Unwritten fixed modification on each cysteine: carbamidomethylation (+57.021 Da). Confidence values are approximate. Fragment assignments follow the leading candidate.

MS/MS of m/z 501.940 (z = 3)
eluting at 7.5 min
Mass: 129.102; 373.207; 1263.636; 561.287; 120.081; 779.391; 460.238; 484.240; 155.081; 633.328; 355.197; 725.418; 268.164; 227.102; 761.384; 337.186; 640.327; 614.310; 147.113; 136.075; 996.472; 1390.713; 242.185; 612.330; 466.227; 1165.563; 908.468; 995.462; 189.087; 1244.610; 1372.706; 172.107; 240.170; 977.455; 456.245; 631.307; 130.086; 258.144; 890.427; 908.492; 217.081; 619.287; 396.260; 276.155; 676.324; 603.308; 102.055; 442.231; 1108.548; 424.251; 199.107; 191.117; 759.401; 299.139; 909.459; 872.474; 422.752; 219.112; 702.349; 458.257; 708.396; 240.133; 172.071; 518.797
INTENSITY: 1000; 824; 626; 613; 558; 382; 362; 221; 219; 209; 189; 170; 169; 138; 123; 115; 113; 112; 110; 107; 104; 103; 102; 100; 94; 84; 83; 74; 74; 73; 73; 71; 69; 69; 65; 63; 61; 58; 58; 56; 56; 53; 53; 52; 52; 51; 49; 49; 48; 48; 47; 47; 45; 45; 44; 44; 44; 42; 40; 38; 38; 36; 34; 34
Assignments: {"147.113": "y1 +K", "276.155": "y2 +E", "373.207": "y3 +P", "460.238": "y4 +S", "561.287": "y5 +T", "779.391": "y7 +FA", "995.462": "y9 +SE", "1108.548": "y10 +I", "1165.563": "y11 +G", "1390.713": "y13 +KP", "242.185": "b2 +IK", "396.260": "b4 +PG", "725.418": "b7 +ISE", "129.102": "y1-18", "130.086": "y1-17", "258.144": "y2-18", "355.197": "y3-18", "442.231": "y4-18", "614.310": "y6-18", "761.384": "y7-18", "890.427": "y8-18", "977.455": "y9-18", "1244.610": "y12-18", "1372.706": "y13-18", "708.396": "b7-17", "155.081": "PG internal", "189.087": "TS internal", "191.117": "FA-28 internal", "199.107": "PE-28 internal", "217.081": "SE internal", "219.112": "FA internal", "227.102": "PE internal", "268.164": "PGI internal", "484.240": "PGISE internal", "631.307": "PGISEF internal", "102.055": "E immonium", "120.081": "F immonium"}
Proposed peptide: IKPGISEFATSPEK
Estimated probability: 0.99
Chemical formula: C68H110N16O22; Theoretical neutral mass: 1502.7981 Da; Intensity explained: 73%; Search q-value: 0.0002; Neutral mass: 1502.798 Da

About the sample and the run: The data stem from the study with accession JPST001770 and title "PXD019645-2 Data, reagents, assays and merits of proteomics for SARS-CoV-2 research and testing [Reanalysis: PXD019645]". Digestion was done with trypsin. Recorded on Orbitrap Fusion Lumos.